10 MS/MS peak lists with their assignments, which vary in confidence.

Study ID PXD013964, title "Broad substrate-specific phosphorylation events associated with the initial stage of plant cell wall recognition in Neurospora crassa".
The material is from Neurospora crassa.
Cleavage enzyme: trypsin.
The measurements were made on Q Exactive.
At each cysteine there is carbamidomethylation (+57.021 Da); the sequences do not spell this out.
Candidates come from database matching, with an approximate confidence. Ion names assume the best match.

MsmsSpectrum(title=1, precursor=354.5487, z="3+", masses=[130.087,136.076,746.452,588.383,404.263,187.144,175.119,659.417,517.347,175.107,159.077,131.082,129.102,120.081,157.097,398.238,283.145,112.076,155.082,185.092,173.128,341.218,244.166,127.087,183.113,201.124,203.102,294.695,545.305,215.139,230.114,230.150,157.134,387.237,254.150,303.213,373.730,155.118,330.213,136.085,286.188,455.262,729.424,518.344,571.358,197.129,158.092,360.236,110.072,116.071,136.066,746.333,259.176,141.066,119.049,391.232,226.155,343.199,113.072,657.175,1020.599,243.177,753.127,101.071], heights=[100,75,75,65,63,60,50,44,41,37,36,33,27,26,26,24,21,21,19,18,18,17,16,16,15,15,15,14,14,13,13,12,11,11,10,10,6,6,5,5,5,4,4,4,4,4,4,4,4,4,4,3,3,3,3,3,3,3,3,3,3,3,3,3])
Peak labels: 175.119 -> y1 +R, 303.213 -> y2 +K, 404.263 -> y3 +T, 517.347 -> y4 +I, 259.176 -> y4²⁺, 588.383 -> y5 +A, 294.695 -> y5²⁺, 659.417 -> y6 +A, 330.213 -> y6²⁺, 746.452 -> y7 +S, 373.730 -> y7²⁺, 203.102 -> b2 +TT, 158.092 -> y1-NH3, 286.188 -> y2-NH3, 387.237 -> y3-NH3, 571.358 -> y5-NH3, 729.424 -> y7-NH3, 185.092 -> b2-H2O, 175.107 -> a2, 230.114 -> int(SAA), 343.199 -> int(LSAA)
Top hit: TTLSAAITKR
P(correct): 99%
Error: +0.2 ppm
Bond coverage: 8 of 9
Species: Neurospora crassa
Order not shown by the fragments: none

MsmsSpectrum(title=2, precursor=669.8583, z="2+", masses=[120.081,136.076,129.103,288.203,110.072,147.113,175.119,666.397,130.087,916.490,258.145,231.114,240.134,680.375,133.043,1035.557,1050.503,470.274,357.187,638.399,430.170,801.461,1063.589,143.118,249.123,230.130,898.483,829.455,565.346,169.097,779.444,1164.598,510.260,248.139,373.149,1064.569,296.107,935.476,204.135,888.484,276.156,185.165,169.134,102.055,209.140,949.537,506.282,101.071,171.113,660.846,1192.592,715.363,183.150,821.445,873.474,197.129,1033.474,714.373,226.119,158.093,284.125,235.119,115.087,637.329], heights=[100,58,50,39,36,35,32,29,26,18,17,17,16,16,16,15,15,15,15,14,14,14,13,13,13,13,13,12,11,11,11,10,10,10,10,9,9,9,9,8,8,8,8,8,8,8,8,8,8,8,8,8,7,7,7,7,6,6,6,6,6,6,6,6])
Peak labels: 147.113 -> y1 +K, 276.156 -> y2 +E, 510.260 -> y4 +SF, 357.187 -> b3 +RAE, 470.274 -> b4 +I, 666.397 -> b6 +PV, 829.455 -> b7 +Y, 916.490 -> b8 +S, 1192.592 -> b10 +FE, 129.103 -> y1-H2O, 130.087 -> y1-NH3, 258.145 -> y2-H2O, 1164.598 -> y10-H2O, 898.483 -> b8-H2O, 638.399 -> a6, 801.461 -> a7, 660.846 -> precursor-H2O²⁺, 102.055 -> imm(E), 120.081 -> imm(F), 136.076 -> imm(Y)
Top hit: RAEIPVYSFEK
P(correct): 99%
Error: +3.1 ppm
Bond coverage: 7 of 10
Species: Neurospora crassa
Order not shown by the fragments: R1-E3, P5-V6

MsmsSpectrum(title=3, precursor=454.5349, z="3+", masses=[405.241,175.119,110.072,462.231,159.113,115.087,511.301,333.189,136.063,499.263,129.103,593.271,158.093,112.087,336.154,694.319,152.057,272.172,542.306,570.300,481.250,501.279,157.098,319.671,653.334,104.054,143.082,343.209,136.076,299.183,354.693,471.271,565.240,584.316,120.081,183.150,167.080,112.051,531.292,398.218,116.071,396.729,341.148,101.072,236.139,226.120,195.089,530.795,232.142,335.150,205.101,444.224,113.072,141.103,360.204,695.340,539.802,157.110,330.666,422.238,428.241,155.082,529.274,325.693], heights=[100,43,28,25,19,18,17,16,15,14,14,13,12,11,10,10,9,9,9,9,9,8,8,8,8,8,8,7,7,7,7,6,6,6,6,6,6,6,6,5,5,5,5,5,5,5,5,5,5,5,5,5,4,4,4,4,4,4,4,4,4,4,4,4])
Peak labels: 175.119 -> y1 +R, 333.189 -> y3 +SA, 462.231 -> y4 +E, 593.271 -> y5 +M, 694.319 -> y6 +T, 157.110 -> y1-H2O, 158.093 -> y1-NH3, 444.224 -> y4-H2O, 398.218 -> b4-H3PO4, 499.263 -> b5-H3PO4, 570.300 -> b6-H3PO4, 104.054 -> imm(M), 112.087 -> imm(R-NH3)
Top hit: RTAS(ph)TATMESAR
P(correct): 55%
Lower-ranked matches: RTAST(ph)ATMESAR (25%); RT(ph)ASTATMESAR (20%)
These differ only in where the modification sits.
Species: Neurospora crassa

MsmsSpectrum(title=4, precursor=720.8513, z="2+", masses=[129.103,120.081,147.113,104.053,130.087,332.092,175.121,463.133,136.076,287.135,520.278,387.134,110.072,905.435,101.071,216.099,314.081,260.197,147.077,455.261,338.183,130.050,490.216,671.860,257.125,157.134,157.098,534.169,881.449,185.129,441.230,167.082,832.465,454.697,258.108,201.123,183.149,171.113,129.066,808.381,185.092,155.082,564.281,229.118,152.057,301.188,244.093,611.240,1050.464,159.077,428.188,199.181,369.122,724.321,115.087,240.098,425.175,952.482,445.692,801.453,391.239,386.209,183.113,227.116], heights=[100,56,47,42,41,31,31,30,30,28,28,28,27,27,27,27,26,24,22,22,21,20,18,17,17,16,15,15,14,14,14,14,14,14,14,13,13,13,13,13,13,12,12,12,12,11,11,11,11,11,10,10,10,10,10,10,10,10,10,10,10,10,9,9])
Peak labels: 147.113 -> y1 +K, 260.197 -> y2 +L, 391.239 -> y3 +M, 454.697 -> b8²⁺, 490.216 -> b9²⁺ +A, 1050.464 -> b10 +A, 129.103 -> y1-H2O, 130.087 -> y1-NH3, 428.188 -> b4-H3PO4, 445.692 -> b8-H2O²⁺, 881.449 -> b9-H3PO4, 441.230 -> b9-H3PO4²⁺, 952.482 -> b10-H3PO4, 671.860 -> precursor-H3PO4²⁺, 104.053 -> imm(M)
Top hit: S(ph)RSDAPTLAAMLK
P(correct): 50%
Lower-ranked matches: SRS(ph)DAPTLAAMLK (25%); SRSDAPT(ph)LAAMLK (20%)
These differ only in where the modification sits.
Species: Neurospora crassa

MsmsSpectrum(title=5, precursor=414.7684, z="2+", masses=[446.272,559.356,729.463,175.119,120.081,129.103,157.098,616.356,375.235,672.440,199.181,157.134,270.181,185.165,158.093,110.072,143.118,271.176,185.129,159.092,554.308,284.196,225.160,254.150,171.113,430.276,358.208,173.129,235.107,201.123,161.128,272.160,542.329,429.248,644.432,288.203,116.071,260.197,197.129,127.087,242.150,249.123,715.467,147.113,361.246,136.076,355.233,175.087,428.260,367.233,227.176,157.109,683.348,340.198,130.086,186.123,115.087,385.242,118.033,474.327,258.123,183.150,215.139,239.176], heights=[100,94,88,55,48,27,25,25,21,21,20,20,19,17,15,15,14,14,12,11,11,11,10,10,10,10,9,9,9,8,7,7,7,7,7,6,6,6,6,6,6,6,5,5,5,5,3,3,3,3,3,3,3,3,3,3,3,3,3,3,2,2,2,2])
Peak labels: 175.119 -> y1 +R, 288.203 -> y2 +L, 375.235 -> y3 +S, 446.272 -> y4 +A, 559.356 -> y5 +L, 672.440 -> y6 +L, 729.463 -> y7 +G, 157.098 -> b2 +VG, 270.181 -> b3 +L, 157.109 -> y1-H2O, 158.093 -> y1-NH3, 271.176 -> y2-NH3, 358.208 -> y3-NH3, 428.260 -> y4-H2O, 429.248 -> y4-NH3, 542.329 -> y5-NH3, 129.103 -> a2, 143.118 -> int(GL-CO), 157.134 -> int(LA-CO), 171.113 -> int(GL), 173.129 -> int(SL-CO), 185.129 -> int(LA), 199.181 -> int(LL-CO), 201.123 -> int(SL), 227.176 -> int(LL), 254.150 -> int(LAS-H2O), 272.160 -> int(LAS), 284.196 -> int(GLL), 355.233 -> int(GLLA), 385.242 -> int(LLAS)
Top hit: VGLLASLR
P(correct): 99%
Error: -0.8 ppm
Bond coverage: 7 of 7
Species: Neurospora crassa
Order not shown by the fragments: none

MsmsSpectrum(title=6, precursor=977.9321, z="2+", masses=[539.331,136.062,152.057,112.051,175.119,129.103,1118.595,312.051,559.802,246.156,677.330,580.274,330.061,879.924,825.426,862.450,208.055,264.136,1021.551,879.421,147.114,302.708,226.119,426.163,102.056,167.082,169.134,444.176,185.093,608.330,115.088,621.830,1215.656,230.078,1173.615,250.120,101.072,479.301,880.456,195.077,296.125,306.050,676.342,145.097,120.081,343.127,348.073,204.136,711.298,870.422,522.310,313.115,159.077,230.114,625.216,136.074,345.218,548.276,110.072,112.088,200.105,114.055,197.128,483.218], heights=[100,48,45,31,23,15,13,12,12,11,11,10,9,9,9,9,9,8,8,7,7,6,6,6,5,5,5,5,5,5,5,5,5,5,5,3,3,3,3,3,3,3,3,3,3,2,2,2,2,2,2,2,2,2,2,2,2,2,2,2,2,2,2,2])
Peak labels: 175.119 -> y1 +R, 246.156 -> y2 +A, 539.331 -> y5 +PPV, 825.426 -> y8 +GND, 1021.551 -> y10 +PV, 1118.595 -> y11 +P, 559.802 -> y11²⁺, 1215.656 -> y12 +P, 608.330 -> y12²⁺, 114.055 -> b1 +(ac)-A, 343.127 -> b3 +DN, 444.176 -> b4 +T, 522.310 -> y5-NH3, 426.163 -> b4-H2O, 483.218 -> int(PVGND), 580.274 -> int(PPVGND), 102.056 -> imm(E), 112.088 -> imm(R-NH3)
Top hit: (ac)-ADNTES(ph)PPPVGNDPPVAR
P(correct): 98%
Error: +1.4 ppm
Bond coverage: 10 of 17
Species: Neurospora crassa
Order not shown by the fragments: D2-N3, E5-S6, P9-V10, G11-D13, P14-V16

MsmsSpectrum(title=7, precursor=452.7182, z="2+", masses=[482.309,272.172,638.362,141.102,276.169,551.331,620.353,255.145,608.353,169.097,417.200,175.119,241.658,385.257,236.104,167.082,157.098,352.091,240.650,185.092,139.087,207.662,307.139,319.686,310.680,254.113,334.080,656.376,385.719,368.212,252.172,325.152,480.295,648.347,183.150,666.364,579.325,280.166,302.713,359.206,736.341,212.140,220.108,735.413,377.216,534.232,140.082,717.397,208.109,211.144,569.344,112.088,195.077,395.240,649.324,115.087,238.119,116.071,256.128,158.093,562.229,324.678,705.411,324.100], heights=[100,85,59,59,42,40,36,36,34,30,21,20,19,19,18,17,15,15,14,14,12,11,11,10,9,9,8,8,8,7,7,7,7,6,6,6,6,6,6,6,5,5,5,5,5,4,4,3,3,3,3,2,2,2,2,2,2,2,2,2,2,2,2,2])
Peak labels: 175.119 -> y1 +R, 272.172 -> y2 +P, 385.257 -> y3 +I, 482.309 -> y4 +P, 241.658 -> y4²⁺, 736.341 -> y6 +SS(ph), 417.200 -> y7²⁺ +P, 169.097 -> b2 +AP, 256.128 -> b3 +S, 158.093 -> y1-NH3, 255.145 -> y2-NH3, 551.331 -> y5-H3PO4, 276.169 -> y5-H3PO4²⁺, 638.362 -> y6-H3PO4, 319.686 -> y6-H3PO4²⁺, 735.413 -> y7-H3PO4, 368.212 -> y7-H3PO4²⁺, 238.119 -> b3-H2O, 141.102 -> a2, 157.098 -> int(PS-CO), 167.082 -> int(PS-H2O), 183.150 -> int(PI-CO), 185.092 -> int(PS), 211.144 -> int(PI), 334.080 -> int(PSS(ph)-H2O), 352.091 -> int(PSS(ph)), 562.229 -> int(PSS(ph)PI), 112.088 -> imm(R-NH3)
Top hit: APSS(ph)PIPR
P(correct): 95%
Error: +0.3 ppm
Bond coverage: 7 of 7
Species: Neurospora crassa
Order not shown by the fragments: none

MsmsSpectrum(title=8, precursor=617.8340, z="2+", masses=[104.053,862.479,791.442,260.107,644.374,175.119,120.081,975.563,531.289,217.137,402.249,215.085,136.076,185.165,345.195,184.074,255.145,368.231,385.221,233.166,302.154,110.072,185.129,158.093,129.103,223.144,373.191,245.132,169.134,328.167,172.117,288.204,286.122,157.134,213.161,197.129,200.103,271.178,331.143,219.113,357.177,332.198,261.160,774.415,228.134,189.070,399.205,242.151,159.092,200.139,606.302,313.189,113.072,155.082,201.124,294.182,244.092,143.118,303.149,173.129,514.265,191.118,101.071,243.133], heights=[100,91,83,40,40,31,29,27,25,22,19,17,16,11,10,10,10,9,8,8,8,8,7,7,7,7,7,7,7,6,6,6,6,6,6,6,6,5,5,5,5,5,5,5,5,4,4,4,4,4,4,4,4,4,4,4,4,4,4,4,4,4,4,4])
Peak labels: 175.119 -> y1 +R, 288.204 -> y2 +L, 402.249 -> y3 +N, 531.289 -> y4 +E, 644.374 -> y5 +L, 791.442 -> y6 +F, 862.479 -> y7 +A, 975.563 -> y8 +L, 260.107 -> b3 +AGM, 373.191 -> b4 +L, 158.093 -> y1-NH3, 271.178 -> y2-NH3, 385.221 -> y3-NH3, 514.265 -> y4-NH3, 774.415 -> y6-NH3, 101.071 -> a2, 345.195 -> a4, 157.134 -> int(LA-CO), 185.129 -> int(LA), 189.070 -> int(GM), 191.118 -> int(AF-CO), 200.139 -> int(NL-CO), 217.137 -> int(ML-CO), 219.113 -> int(AF), 228.134 -> int(NL), 233.166 -> int(FL-CO), 243.133 -> int(LE), 244.092 -> int(EN), 245.132 -> int(ML), 261.160 -> int(FL), 302.154 -> int(GML), 332.198 -> int(LAF), 357.177 -> int(LEN), 104.053 -> imm(M), 120.081 -> imm(F)
Top hit: AGMLAFLENLR
P(correct): 99%
Error: -0.4 ppm
Bond coverage: 8 of 10
Species: Neurospora crassa
Order not shown by the fragments: A1-M3

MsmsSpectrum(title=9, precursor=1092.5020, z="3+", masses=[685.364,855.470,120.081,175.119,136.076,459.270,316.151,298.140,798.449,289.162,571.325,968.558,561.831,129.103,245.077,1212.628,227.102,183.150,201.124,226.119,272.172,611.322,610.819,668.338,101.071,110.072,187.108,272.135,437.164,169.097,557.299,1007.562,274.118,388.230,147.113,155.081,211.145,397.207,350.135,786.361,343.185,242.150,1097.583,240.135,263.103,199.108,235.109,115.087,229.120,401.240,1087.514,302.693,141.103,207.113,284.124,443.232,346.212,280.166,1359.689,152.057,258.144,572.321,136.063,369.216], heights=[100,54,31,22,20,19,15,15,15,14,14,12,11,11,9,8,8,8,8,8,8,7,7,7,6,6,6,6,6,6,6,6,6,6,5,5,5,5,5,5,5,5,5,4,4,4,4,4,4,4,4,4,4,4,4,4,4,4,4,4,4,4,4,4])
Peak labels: 175.119 -> y1 +R, 289.162 -> y2 +N, 388.230 -> y3 +V, 459.270 -> y4 +A, 685.364 -> y6 +PE, 343.185 -> y6²⁺, 798.449 -> y7 +L, 855.470 -> y8 +G, 968.558 -> y9 +L, 1097.583 -> y10 +E, 1212.628 -> y11 +D, 1359.689 -> y12 +F, 201.124 -> b2 +LS, 316.151 -> b3 +D, 557.299 -> b5 +LQ, 786.361 -> b7 +ND, 272.135 -> y2-NH3, 668.338 -> y6-NH3, 298.140 -> b3-H2O, 169.097 -> int(SV-H2O), 183.150 -> int(PL-CO), 187.108 -> int(SV), 199.108 -> int(PE-CO), 207.113 -> int(SF-CO), 211.145 -> int(PL), 227.102 -> int(PE), 229.120 -> int(DL), 235.109 -> int(SF), 242.150 -> int(LQ), 245.077 -> int(DE), 263.103 -> int(FD), 350.135 -> int(SFD), 397.207 -> int(GLPE), 437.164 -> int(SSFD), 101.071 -> imm(Q), 120.081 -> imm(F), 136.076 -> imm(Y)
Top hit: LSDLQNDTES(ph)PLYSVSSFDELGLPEAVNR
P(correct): 45%
Lower-ranked matches: LSDLQNDTESPLYSVS(ph)SFDELGLPEAVNR (15%); LSDLQNDTESPLYS(ph)VSSFDELGLPEAVNR (15%); LSDLQNDTESPLYSVSS(ph)FDELGLPEAVNR (10%)
These differ only in where the modification sits.
Species: Neurospora crassa

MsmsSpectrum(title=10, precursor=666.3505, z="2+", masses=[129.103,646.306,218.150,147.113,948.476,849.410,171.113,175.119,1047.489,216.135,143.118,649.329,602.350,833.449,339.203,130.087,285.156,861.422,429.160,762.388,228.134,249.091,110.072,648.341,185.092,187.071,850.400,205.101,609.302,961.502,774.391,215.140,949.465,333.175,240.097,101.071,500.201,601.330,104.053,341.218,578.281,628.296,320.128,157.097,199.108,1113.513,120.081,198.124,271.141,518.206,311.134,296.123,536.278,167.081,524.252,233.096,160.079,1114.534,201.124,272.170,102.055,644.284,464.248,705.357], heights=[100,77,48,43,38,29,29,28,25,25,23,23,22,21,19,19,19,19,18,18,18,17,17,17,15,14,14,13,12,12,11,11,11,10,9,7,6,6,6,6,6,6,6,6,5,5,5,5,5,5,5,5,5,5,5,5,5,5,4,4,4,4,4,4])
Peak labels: 175.119 -> y1 +R, 272.170 -> y2 +P, 705.357 -> y7, 762.388 -> y8 +G, 849.410 -> y9 +S, 948.476 -> y10 +V, 228.134 -> b2 +LN, 285.156 -> b3 +G
Top hit: LNGVVSGSGSTTPR
P(correct): 98%
Error: +1.8 ppm
Bond coverage: 8 of 13
Species: Neurospora crassa
Order not shown by the fragments: L1-N2, S8-T12